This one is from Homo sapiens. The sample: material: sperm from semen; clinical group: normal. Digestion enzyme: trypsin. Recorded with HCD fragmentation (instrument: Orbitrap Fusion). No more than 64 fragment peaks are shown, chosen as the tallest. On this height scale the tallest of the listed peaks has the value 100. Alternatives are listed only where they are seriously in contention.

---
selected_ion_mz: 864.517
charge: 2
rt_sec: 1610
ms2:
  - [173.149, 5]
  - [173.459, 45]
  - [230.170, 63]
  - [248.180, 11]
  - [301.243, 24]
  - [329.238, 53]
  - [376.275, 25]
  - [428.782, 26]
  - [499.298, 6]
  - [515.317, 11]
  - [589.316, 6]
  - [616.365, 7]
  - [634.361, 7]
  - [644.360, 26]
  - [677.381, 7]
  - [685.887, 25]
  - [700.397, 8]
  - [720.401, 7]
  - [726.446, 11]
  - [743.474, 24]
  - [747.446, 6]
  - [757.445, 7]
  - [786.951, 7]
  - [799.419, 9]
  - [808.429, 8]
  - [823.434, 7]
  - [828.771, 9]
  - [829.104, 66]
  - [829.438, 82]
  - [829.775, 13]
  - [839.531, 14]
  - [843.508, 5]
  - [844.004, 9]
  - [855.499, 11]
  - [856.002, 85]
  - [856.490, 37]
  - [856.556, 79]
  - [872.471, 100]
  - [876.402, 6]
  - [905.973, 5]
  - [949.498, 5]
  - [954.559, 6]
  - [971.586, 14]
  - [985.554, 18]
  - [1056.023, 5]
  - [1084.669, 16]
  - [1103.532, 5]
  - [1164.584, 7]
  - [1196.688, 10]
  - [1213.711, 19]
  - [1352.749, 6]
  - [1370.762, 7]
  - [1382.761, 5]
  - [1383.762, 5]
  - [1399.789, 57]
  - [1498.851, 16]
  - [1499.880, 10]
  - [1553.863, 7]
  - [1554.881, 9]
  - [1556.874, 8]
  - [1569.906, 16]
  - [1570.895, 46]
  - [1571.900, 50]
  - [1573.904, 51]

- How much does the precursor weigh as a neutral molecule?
  With 1.00728 as the proton mass, (m/z − 1.00728) × 2 = 1727.019 Da.

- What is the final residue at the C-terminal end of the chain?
  Lysine (K).

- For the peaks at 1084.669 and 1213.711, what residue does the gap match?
  That is a gap of 129.042, so it matches glutamate (E) (residue mass 129.043).

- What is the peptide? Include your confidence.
  [TMT6plex]-VWELDLPNRK[TMT6plex]
Match probability: 0.99
Other candidates: none

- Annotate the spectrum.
  y(1) = 376.275, y(4) = 743.474, y(5) = 856.556, y(5)^2+ = 428.782, y(6) = 971.586, y(7) = 1084.669, y(8) = 1213.711, y(9) = 1399.789, y(9)^2+ = 700.397, b(1) = 329.238, b(2) = 515.317, b(3) = 644.360, b(4) = 757.445, b(5) = 872.471, b(6) = 985.554, b(9) = 1352.749, y(4)-NH3 = 726.446, y(5)-NH3 = 839.531, y(6)-NH3 = 954.559, y(8)-NH3 = 1196.688, y(9)-NH3 = 1382.761, a(1) = 301.243, a(3) = 616.365, prec-NH3^2+ = 856.002, cleaved tag = 230.170, y(9)-NH3 M+1 = 1383.762

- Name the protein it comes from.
  Cilia- and flagella-associated protein 52 (CFAP52, Q8N1V2), residues 184 to 193.

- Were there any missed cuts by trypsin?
  Yes, 1; the enzyme did not cut after R9.

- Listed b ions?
  b1, b2, b3, b4, b5, b6 and b9.

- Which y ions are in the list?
  y1, y4, y5, y6, y7, y8 and y9.